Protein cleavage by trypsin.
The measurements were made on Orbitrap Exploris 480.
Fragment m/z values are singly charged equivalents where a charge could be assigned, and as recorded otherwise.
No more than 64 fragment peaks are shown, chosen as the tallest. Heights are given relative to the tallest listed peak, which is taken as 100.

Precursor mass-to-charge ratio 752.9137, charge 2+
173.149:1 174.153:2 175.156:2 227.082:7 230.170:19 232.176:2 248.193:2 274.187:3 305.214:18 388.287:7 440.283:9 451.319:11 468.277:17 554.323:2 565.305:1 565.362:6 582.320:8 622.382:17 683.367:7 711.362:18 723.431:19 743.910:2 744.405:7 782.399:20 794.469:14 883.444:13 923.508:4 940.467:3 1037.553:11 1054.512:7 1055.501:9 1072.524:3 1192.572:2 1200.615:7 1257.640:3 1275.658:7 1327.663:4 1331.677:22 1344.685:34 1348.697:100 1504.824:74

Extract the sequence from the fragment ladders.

A precursor at m/z 752.9137 with charge 2+ means a neutral mass of 1503.813 Da.

y series, read from the C-terminus, beginning at water plus a proton (19.018):
y1 451.319: +432.301 = K(+304.21)
y2 565.362: +114.043 = N
y3 622.382: +57.020 = G
y4 723.431: +101.049 = T
y5 794.469: +71.038 = A
y6 923.508: +129.039 = E
y7 1037.553: +114.045 = N
Delta mass, final y ion to intact peptide (MH+): 467.27 = Y with the terminal +304.21

b series | from N-terminus | start H+ (1.007):
b1 468.277: +467.270 = Y with the terminal +304.21
b2 582.320: +114.043 = N
b3 711.362: +129.042 = E
b4 782.399: +71.037 = A
b5 883.444: +101.045 = T
b6 940.467: +57.023 = G
b7 1054.512: +114.045 = N
Gap between the last b ion and the whole peptide (MH+, less water): 432.30 = K(+304.21)

The spectrum matches (+304.21)-YNEATGNK(+304.21), whose calculated mass is 1503.818 Da.

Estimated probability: 0.99
Ions assigned: 451.319 = y1 | 565.362 = y2 | 622.382 = y3 | 723.431 = y4 | 794.469 = y5 | 923.508 = y6 | 1037.553 = y7 | 468.277 = b1 | 582.320 = b2 | 711.362 = b3 | 782.399 = b4 | 883.444 = b5 | 940.467 = b6 | 1054.512 = b7 | 440.283 = a1 | 554.323 = a2 | 683.367 = a3 | 743.910 = parent-H2O++ | 744.405 = parent-NH3++ | 1504.824 = parent | 305.214 = whole tag